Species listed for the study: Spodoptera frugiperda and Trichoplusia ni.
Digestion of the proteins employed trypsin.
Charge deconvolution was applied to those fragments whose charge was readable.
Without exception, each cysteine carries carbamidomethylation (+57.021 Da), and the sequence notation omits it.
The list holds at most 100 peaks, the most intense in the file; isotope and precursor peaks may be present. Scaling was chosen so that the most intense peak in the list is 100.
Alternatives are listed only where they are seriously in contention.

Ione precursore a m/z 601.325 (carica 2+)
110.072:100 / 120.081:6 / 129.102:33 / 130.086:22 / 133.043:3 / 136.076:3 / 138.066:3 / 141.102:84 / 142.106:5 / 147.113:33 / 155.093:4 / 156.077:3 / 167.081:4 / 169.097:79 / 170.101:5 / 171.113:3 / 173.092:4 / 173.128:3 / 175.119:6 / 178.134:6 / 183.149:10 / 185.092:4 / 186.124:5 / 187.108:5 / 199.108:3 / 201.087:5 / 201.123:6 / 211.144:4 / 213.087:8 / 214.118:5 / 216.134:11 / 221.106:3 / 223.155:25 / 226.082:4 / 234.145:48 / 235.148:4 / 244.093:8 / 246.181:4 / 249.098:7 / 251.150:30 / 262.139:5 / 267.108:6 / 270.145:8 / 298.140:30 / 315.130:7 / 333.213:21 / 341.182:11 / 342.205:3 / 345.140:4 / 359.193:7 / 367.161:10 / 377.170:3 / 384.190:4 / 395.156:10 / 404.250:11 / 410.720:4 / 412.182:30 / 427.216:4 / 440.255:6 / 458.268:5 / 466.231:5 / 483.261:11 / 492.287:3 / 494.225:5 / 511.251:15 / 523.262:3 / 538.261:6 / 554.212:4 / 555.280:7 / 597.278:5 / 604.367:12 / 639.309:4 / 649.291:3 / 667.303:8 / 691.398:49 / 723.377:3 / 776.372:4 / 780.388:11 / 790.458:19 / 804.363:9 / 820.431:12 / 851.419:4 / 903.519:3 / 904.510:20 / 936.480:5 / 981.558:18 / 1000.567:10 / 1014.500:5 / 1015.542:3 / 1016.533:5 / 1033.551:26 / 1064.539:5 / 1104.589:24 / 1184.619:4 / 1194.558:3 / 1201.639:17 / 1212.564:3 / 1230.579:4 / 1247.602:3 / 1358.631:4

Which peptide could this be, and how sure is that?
{"PAENVSLSAVSK": "high, 99%"}

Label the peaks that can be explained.
129.102 y1-H2O+ | 130.086 y1-NH3+ | 141.102 a2+ | 142.106 a2+ iso1 | 147.113 y1+ | 169.097 b2+ | 170.101 b2+ iso1 | 171.113 int. AV | 173.092 int. AE-CO | 173.128 int. SL-CO | 186.124 int. NV-CO | 187.108 int. VS | 201.087 int. AE | 201.123 int. SL | 214.118 int. NV | 216.134 y2-H2O+ | 226.082 int. EN-H2O | 234.145 y2+ | 235.148 y2+ iso1 | 244.093 int. EN | 270.145 a3+ | 298.140 b3+ | 315.130 int. AEN | 333.213 y3+ | 359.193 int. SLSA | 384.190 a4+ | 395.156 b4-NH3+ | 404.250 y4+ | 412.182 b4+ | 494.225 b5-NH3+ | 511.251 b5+ | 604.367 y6+ | 691.398 y7+ | 780.388 b8-H2O+ | 851.419 b9-H2O+ | 904.510 y9+ | 1015.542 y10-H2O+ | 1016.533 y10-NH3+ | 1033.551 y10+ | 1104.589 y11+ | 1201.639 p+

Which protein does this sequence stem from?
DNA polymerase delta subunit 3 (SFRICE_009711, A0A2H1VMM3, Spodoptera frugiperda), residues 109 to 120 (shared; other genes: 1).

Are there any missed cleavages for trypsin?
Zero.